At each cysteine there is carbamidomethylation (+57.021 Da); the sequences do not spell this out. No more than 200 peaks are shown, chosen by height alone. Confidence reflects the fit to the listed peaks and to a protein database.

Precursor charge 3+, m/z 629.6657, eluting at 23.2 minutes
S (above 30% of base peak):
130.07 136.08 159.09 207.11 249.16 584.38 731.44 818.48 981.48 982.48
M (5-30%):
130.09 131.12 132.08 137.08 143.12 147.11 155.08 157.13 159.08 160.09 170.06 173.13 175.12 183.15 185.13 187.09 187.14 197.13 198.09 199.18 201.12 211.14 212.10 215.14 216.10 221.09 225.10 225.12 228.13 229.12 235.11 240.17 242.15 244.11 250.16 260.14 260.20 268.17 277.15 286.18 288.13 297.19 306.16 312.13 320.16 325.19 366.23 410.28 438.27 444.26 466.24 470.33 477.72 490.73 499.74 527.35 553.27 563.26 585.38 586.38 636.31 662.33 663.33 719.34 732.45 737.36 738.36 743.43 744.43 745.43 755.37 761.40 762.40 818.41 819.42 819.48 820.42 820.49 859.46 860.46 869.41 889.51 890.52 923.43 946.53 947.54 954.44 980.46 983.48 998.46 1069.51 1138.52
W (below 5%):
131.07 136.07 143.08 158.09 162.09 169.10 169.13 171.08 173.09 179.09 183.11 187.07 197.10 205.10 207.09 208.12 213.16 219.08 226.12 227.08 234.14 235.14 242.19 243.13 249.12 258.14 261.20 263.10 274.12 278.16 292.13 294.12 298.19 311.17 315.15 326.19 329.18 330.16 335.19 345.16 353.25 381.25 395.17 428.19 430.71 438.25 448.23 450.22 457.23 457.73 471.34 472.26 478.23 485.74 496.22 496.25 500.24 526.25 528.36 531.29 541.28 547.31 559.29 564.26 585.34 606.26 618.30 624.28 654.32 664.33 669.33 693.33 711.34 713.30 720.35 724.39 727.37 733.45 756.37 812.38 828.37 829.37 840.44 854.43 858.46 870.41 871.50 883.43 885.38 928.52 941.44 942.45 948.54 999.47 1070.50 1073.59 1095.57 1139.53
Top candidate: LQSHSTTWGASFGGPIIK (confidence 99%)
Mods: none; Formula: C86H131N23O25; Mass error: +3.5 ppm; Cleavages seen: 16 of 17; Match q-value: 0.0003
What each peak is: y1-NH3 = 130.09, y1 = 147.11, imm W = 159.09, imm W isotope = 160.09, y3++ = 187.14, GAS-H2O internal = 198.09, GGP internal = 212.10, GAS internal = 216.10, b2-NH3 = 225.12, b2 = 242.15, y2-H2O = 242.19, y2 = 260.20, y2 isotope = 261.20, GPI internal = 268.17, SFG-H2O internal = 274.12, SFG internal = 292.13, SHS-H2O internal = 294.12, b3-H2O = 311.17, SHS internal = 312.13, WGA internal = 315.15, GGPI internal = 325.19, GGPI internal isotope = 326.19, b3 = 329.18, TWG internal = 345.16, y7++ = 366.23, GPII internal = 381.25, a4 = 438.25, b4-H2O = 448.23, b4 = 466.24, y4 = 470.33, y4 isotope = 471.34, b9-H2O++ = 490.73, b9++ = 499.74, b9++ isotope = 500.24, b10-H2O++ = 526.25, y5 = 527.35, y5 isotope = 528.36, b5 = 553.27, y6 = 584.38, y6 isotope = 585.38, y6 2nd isotope = 586.38, b6-H2O = 636.31, b6 = 654.32, a7 = 727.37, y7 = 731.44, y7 isotope = 732.45, y7 2nd isotope = 733.45, b7-H2O = 737.36, b7-H2O isotope = 738.36, b7 = 755.37, b7 isotope = 756.37, y8 = 818.48, y8 isotope = 819.48, y8 2nd isotope = 820.49, y9-H2O = 871.50, y9 = 889.51, y9 isotope = 890.52, b8-H2O = 923.43, y10-H2O = 928.52, b8 = 941.44, b8 isotope = 942.45, y10 = 946.53, y10 isotope = 947.54, y10 2nd isotope = 948.54, b9-H2O = 980.46, b9 = 998.46, b9 isotope = 999.47, b10 = 1069.51, b10 isotope = 1070.50, b11-H2O = 1138.52, b11-H2O isotope = 1139.53

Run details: The proteins were cleaved with trypsin. MS instrument: Q Exactive | fragmentation: HCD.